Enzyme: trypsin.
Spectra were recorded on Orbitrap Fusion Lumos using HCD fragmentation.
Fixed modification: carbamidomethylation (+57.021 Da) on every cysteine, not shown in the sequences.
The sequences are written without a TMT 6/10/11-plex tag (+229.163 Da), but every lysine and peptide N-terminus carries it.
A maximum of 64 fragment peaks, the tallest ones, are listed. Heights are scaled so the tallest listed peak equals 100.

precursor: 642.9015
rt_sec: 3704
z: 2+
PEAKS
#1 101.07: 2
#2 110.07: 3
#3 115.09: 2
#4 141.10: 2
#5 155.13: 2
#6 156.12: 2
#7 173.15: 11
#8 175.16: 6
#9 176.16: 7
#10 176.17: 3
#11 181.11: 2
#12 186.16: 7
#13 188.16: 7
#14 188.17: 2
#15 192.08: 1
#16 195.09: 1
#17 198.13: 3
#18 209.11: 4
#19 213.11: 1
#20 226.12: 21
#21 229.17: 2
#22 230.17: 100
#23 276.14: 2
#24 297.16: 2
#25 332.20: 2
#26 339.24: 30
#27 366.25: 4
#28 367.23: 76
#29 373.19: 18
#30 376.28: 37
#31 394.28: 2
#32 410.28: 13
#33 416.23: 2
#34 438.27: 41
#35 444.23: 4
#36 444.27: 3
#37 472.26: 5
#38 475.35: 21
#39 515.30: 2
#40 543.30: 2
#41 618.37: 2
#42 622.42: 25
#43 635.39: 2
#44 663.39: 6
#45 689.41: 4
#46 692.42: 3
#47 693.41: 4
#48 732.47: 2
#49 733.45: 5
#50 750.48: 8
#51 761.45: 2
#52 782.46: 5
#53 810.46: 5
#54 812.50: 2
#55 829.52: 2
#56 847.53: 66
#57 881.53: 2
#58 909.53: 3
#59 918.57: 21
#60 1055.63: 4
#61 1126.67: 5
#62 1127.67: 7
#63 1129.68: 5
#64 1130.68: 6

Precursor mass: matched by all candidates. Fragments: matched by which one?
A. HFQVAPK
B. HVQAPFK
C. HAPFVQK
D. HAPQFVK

Answer: D
Matches among the b and y ions: 4 for A, 4 for B, 7 for C and 12 for D.

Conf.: confident, 99%
Matched peaks: imm. Q = 101.07 | imm. H = 110.07 | int(PQ-CO) = 198.13 | int(PQ) = 226.12 | tag ion = 230.17 | int(QF) = 276.14 | int(APQ) = 297.16 | b4^2 = 332.20 | a1 = 339.24 | b1 = 367.23 | int(PQF) = 373.19 | y1 = 376.28 | a2 = 410.28 | b2 = 438.27 | int(APQF) = 444.23 | int(PQFV) = 472.26 | y2 = 475.35 | y3 = 622.42 | a4 = 635.39 | b4 = 663.39 | y4-H2O = 732.47 | y4-NH3 = 733.45 | y4 = 750.48 | a5 = 782.46 | b5 = 810.46 | y5 = 847.53 | a6 = 881.53 | b6 = 909.53 | y6 = 918.57